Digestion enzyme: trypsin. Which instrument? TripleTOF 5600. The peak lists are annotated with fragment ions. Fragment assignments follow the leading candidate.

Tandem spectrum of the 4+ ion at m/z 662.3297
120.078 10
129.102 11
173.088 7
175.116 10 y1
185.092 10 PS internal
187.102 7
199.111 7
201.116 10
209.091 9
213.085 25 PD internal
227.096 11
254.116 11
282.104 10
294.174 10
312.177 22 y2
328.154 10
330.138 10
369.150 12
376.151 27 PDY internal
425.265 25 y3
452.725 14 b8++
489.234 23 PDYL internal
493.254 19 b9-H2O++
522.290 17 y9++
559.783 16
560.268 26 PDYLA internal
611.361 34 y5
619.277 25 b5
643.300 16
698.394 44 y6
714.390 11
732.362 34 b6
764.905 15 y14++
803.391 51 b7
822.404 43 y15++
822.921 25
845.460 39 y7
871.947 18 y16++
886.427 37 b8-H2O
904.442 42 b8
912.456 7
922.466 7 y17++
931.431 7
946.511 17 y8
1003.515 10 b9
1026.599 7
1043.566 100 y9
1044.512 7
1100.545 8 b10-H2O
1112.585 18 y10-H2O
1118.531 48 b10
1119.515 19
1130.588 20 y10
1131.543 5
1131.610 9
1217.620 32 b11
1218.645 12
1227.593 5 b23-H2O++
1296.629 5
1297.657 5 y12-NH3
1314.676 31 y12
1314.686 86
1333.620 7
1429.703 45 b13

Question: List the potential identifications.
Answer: DKPDYLATVDVDPSSPTFSSVIHR (near certain, 98%)

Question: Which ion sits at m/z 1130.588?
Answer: The peak at m/z 1130.588 is the ion y10, which here means the last 10 residues (SPTFSSVIHR), charge 1+.

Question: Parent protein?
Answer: Selenium-binding protein 2 (SBP2, Q93WN0), residues 53 to 76 (not unique: other genes encoding it, 1).

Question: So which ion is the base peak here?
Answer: You are looking at y9 at m/z 1043.566, which corresponds to the last 9 residues (PTFSSVIHR), charge 1+.

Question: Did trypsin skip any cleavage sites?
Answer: There are none.